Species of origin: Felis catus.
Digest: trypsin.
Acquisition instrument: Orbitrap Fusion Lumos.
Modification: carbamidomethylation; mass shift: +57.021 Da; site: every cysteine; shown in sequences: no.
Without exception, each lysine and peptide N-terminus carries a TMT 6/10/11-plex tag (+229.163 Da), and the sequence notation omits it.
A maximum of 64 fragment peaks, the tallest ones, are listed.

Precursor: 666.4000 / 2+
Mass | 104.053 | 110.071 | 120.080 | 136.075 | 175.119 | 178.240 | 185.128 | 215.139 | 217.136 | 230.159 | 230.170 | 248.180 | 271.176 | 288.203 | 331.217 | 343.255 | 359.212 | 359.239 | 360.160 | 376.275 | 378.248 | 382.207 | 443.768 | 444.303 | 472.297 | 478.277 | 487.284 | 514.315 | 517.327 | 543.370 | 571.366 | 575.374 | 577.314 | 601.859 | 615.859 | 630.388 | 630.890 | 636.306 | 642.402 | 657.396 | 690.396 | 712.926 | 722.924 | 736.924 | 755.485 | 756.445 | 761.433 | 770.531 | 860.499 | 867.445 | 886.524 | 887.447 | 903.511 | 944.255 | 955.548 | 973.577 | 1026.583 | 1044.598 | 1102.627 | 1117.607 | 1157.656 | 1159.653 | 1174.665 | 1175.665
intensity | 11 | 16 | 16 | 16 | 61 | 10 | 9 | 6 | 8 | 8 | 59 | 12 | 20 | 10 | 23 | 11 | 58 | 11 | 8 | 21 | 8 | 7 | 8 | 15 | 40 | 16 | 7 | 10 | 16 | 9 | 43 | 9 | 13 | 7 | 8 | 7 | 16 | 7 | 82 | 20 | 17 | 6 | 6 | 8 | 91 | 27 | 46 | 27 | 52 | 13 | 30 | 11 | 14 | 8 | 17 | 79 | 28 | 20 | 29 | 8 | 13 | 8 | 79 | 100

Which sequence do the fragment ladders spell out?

The precursor is at m/z 666.4000, its charge is 2+, and its neutral mass is 1330.785 Da.

From a start of water plus a proton (19.018), the y ions read from the C-terminal end:
y1 175.119: +156.101 = R
y2 288.203: +113.084 = L/I
y3 359.239: +71.036 = A
y5 577.314: +218.075 = a gap, perhaps A + M(+15.99), or M + S
y6 690.396: +113.082 = L/I
y7 761.433: +71.037 = A
y8 860.499: +99.066 = V
Subtract the last y ion from the whole peptide (MH+): 471.29 = a gap, perhaps E + L/I, after taking off the terminal +229.16

The b-ion series, read from the N-terminus, with a start of 1.007 (one proton):
b1 359.212: +358.205 = E with the terminal +229.16
b2 472.297: +113.085 = L/I
b3 571.366: +99.069 = V
b4 642.402: +71.036 = A
b5 755.485: +113.083 = L/I
b6 886.524: +131.039 = M
b8 1044.598: +158.074 = a gap, perhaps A + S, or G + T
Spacing between the final b ion and MH+ minus water: 269.18 = a gap, perhaps L/I + R

Joining the ladders at b 886.524 and y 359.239: 87.04 = S

The peptide assignment is ELVALMSAIR, for which the calculated mass is 1330.785 Da. The ladders do not distinguish L from I.

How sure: near certain
Explained peaks: b5 755.485; b4 642.402; y1 175.119; whole tag 230.170; b1 359.212; y8 860.499; y7 761.433; b3 571.366; b2 472.297; b6 886.524; b8-H2O 1026.583; a1 331.217; parent-H2O(2+) 657.396; y2-NH3 271.176; b8 1044.598; y6 690.396; b7-H2O 955.548; a2 444.303; y5 577.314; y3 359.239; Imm-M 104.053; y2 288.203; a3 543.370; int AL 185.128